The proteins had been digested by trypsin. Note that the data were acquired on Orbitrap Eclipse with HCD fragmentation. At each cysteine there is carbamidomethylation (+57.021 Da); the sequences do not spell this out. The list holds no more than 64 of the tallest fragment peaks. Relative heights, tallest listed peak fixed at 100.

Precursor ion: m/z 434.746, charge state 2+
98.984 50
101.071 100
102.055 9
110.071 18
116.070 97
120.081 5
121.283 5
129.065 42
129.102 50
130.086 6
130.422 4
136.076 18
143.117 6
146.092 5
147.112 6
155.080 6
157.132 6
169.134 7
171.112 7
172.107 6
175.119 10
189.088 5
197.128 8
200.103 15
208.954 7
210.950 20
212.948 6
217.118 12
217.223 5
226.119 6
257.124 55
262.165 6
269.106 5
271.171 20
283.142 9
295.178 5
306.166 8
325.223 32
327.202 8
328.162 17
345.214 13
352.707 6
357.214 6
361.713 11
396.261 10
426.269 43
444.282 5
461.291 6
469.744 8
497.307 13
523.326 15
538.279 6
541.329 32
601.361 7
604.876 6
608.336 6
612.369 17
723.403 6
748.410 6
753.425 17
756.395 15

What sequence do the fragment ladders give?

The precursor appears at m/z 434.746 with charge 2+; its neutral mass is 867.477 Da.

y series, reading in from the C-terminus, initial value water plus a proton (19.018):
y1 116.070: +97.052 = P
y2 217.118: +101.048 = T
y3 345.214: +128.096 = K
y4 444.282: +99.068 = V
y5 541.329: +97.047 = P
y6 612.369: +71.040 = A
Going from the last y ion to the whole peptide (MH+): 256.12 = maybe Q + Q

b ions in order from the N-terminus, measured from a proton (1.007):
b 129.065: +128.058 = possibly Q, or A + G
b 257.124: +128.059 = Q
b 328.162: +71.038 = A
b 753.425: +425.263 = unidentified residues
Last b ion to MH+ minus water: 97.05 = P

What the steps support is <128.058>QAPVKTP; they leave the rest open.

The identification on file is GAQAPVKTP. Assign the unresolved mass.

Gap 128.058 -> GA (128.059)
Calculated mass 867.481 Da; observed 867.477 Da.

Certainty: 99%
Peak assignments: 101.071 (a2), 116.070 (y1), 129.065 (b2), 169.134 (internal-PV-CO), 172.107 (internal-AQ-CO), 197.128 (internal-PV), 200.103 (internal-AQ), 217.118 (y2), 257.124 (b3), 262.165 (y5-H2O^2), 271.171 (y5^2), 325.223 (internal-PVK), 327.202 (y3-H2O), 328.162 (b4), 345.214 (y3), 361.713 (y7-H2O^2), 396.261 (internal-APVK), 426.269 (y4-H2O), 444.282 (y4), 523.326 (y5-H2O), 541.329 (y5), 612.369 (y6), 723.403 (y7-NH3), 753.425 (b8)